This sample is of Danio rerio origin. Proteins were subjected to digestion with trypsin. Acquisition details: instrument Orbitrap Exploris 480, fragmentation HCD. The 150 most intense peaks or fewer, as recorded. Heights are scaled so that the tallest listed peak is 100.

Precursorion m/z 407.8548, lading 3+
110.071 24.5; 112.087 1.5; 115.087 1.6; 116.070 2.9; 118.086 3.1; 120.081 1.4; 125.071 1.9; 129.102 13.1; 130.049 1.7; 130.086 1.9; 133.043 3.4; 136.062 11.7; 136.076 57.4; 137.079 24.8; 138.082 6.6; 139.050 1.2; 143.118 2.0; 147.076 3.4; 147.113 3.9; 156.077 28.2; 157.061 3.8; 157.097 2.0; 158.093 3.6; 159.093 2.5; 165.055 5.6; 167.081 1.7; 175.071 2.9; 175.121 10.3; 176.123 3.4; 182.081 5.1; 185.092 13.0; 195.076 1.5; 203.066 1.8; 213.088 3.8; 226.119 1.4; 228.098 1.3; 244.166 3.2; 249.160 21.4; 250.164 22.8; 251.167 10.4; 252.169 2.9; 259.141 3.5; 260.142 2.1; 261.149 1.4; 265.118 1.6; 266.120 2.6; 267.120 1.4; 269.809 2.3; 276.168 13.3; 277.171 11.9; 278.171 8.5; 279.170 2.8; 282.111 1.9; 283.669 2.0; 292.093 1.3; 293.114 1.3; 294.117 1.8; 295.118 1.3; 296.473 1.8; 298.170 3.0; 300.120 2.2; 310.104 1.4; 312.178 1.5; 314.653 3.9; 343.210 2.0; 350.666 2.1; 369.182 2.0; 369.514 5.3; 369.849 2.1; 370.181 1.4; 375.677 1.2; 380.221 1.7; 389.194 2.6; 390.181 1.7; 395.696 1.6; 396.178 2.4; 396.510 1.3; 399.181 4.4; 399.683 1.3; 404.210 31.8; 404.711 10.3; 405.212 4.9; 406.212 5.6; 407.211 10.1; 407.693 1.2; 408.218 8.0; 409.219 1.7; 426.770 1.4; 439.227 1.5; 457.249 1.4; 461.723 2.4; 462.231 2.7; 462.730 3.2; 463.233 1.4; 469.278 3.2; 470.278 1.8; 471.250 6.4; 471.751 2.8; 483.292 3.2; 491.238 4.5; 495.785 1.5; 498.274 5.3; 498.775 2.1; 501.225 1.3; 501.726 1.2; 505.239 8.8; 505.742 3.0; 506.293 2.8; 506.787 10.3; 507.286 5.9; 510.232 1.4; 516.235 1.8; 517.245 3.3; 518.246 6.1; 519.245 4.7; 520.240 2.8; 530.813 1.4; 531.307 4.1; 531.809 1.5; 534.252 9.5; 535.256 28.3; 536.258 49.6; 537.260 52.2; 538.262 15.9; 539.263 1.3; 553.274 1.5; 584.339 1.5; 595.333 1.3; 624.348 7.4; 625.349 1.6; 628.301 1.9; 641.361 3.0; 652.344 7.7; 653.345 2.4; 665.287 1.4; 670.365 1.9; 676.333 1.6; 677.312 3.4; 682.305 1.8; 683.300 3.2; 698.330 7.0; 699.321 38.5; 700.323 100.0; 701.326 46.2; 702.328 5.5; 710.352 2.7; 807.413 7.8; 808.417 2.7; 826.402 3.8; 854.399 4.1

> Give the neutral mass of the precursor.
From (m/z − 1.00728) × 3 we get 1220.543 Da.

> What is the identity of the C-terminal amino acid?
H, histidine.

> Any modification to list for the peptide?
None.

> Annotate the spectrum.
[(156.077, "y1"), (439.227, "y4"), (595.333, "y5"), (298.170, "y5(2+)"), (710.352, "y6"), (807.413, "y7"), (404.210, "y7(2+)"), (461.723, "y8(2+)"), (505.239, "y9(2+)"), (369.514, "y10(3+)"), (213.088, "b2"), (300.120, "b3"), (395.696, "y7-NH3(2+)"), (195.076, "b2-H2O"), (282.111, "b3-H2O"), (185.092, "a2"), (110.071, "imm(H)"), (112.087, "imm(R-NH3)"), (369.849, "y10(3+) M+1"), (370.181, "y10(3+) M+2"), (404.711, "y7(2+) M+1"), (405.212, "y7(2+) M+2"), (505.742, "y9(2+) M+1"), (808.417, "y7 M+1")]

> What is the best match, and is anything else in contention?
* DPSDPDRPSVH 0.99